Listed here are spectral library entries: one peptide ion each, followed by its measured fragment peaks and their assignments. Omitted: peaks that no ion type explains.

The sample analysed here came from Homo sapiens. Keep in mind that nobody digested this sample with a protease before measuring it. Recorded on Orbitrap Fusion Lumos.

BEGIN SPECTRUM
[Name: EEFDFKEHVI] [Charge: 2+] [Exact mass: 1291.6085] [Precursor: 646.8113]
peak_mz | INTENSITY | Ion
:-: | :-: | :-:
102.055 | 3 | a1
110.072 | 7 | imm H
120.081 | 22 | imm F
231.098 | 25 | a2
231.171 | 15 | y2
241.083 | 16 | b2-H2O
259.093 | 34 | b2
263.104 | 10 | internal FD
366.179 | 3 | internal EHV
368.231 | 9 | y3
388.152 | 7 | b3-H2O
395.205 | 3 | internal KEH
406.163 | 3 | b3
494.274 | 9 | internal KEHV
497.274 | 8 | y4
503.179 | 13 | b4-H2O
521.189 | 3 | b4
542.274 | 6 | internal FKEH
625.370 | 14 | y5
650.248 | 3 | b5-H2O
772.439 | 35 | y6
887.466 | 39 | y7
907.387 | 17 | b7-H2O
925.398 | 7 | b7
1034.464 | 27 | a8
1034.534 | 93 | y8
1044.445 | 99 | b8-H2O
1062.457 | 87 | b8
1133.531 | 32 | a9
1143.514 | 19 | b9-H2O
1145.567 | 7 | y9-H2O
1161.524 | 41 | b9
1163.576 | 17 | y9
1292.622 | 100 | prec
END SPECTRUM
Conf.: 0.99

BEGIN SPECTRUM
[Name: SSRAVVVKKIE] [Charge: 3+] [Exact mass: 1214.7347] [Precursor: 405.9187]
peak_mz | INTENSITY | Ion
:-: | :-: | :-:
102.055 | 14 | imm E
148.061 | 12 | y1
251.143 | 6 | b5++
308.706 | 12 | y5++
331.173 | 6 | b3
374.216 | 6 | a4
389.240 | 25 | y3
402.211 | 15 | b4
469.351 | 9 | internal VKKI
473.284 | 100 | a5
501.280 | 69 | b5
517.336 | 52 | y4
534.849 | 7 | b10++
572.354 | 12 | a6
600.348 | 62 | b6
616.405 | 16 | y5
699.416 | 14 | b7
827.512 | 21 | b8
END SPECTRUM
Conf.: 0.99

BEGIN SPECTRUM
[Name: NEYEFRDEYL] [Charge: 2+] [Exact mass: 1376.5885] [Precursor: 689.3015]
peak_mz | INTENSITY | Ion
:-: | :-: | :-:
102.055 | 3 | imm E
120.081 | 3 | imm F
132.102 | 6 | y1
136.076 | 27 | imm Y
216.099 | 17 | a2
226.083 | 8 | b2-H2O
244.094 | 20 | b2
245.078 | 2 | internal DE
265.119 | 2 | internal EY-CO
293.114 | 2 | internal EY
295.166 | 9 | y2
407.158 | 7 | b3
695.339 | 6 | y5
822.343 | 3 | b6-NH3
842.408 | 31 | y6
953.439 | 4 | y7-H2O
954.397 | 2 | b7
971.451 | 42 | y7
1055.448 | 6 | a8
1066.417 | 7 | b8-NH3
1083.442 | 26 | b8
1116.505 | 2 | y8-H2O
1134.515 | 100 | y8
1218.512 | 3 | a9
1229.480 | 3 | b9-NH3
1246.506 | 14 | b9
1263.557 | 3 | y9
END SPECTRUM
Conf.: 0.99

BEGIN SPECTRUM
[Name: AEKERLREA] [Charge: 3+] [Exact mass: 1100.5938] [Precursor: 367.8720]
peak_mz | INTENSITY | Ion
:-: | :-: | :-:
102.055 | 5 | imm E
173.093 | 10 | a2
201.087 | 4 | b2
488.284 | 3 | y4
627.359 | 2 | y5-NH3
644.386 | 6 | y5
755.417 | 2 | y6-H2O
756.402 | 8 | y6-NH3
773.429 | 11 | y6
884.498 | 13 | y7-NH3
901.523 | 79 | y7
994.544 | 4 | b8-H2O
995.529 | 7 | b8-NH3
1012.555 | 27 | b8
1013.542 | 2 | y8-NH3
1030.566 | 100 | y8
1101.603 | 9 | prec
END SPECTRUM
Conf.: 0.95